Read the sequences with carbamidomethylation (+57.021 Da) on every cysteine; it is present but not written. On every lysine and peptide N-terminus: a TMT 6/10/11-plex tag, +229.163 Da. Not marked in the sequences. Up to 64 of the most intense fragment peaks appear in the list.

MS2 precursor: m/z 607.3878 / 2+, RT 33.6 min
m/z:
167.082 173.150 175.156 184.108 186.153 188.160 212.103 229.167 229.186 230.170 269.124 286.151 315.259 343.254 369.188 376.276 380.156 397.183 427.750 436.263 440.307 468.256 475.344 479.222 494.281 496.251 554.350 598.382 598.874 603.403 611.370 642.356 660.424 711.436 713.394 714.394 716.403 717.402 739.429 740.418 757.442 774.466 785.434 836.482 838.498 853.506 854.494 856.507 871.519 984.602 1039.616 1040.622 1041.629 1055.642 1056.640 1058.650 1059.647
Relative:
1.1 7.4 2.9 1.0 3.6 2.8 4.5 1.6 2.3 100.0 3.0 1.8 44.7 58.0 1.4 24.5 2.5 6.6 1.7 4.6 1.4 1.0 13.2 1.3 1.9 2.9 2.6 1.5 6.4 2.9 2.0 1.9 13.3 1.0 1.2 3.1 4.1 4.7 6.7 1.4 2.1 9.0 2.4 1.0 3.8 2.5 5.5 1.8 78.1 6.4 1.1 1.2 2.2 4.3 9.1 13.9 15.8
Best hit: LPNGQVK
How sure: 99%
Elemental formula: C49[13C]8H98N12[15N]2O14
Mass error: +1.2 ppm
Share of listed intensity explained: 78%
Observed mass: 1212.761 Da
Marked peaks: 184.11 is internal PN-CO, 212.10 is internal PN, 230.17 is cleaved tag, 269.12 is internal PNG, 315.26 is a1, 343.25 is b1, 376.28 is y1, 397.18 is internal PNGQ, 427.75 is y6-NH3++, 436.26 is y6++, 440.31 is b2, 475.34 is y2, 496.25 is internal PNGQV, 554.35 is b3, 598.38 is precursor-H2O++, 598.87 is precursor-NH3++, 603.40 is y3, 611.37 is b4, 660.42 is y4, 711.44 is a5, 739.43 is b5, 757.44 is y5-NH3, 774.47 is y5, 838.50 is b6, 854.49 is y6-NH3, 871.52 is y6

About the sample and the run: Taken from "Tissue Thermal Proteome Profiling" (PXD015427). Species of origin: Rattus norvegicus. The sample was digested using trypsin. How were the spectra acquired? On Q Exactive, using HCD.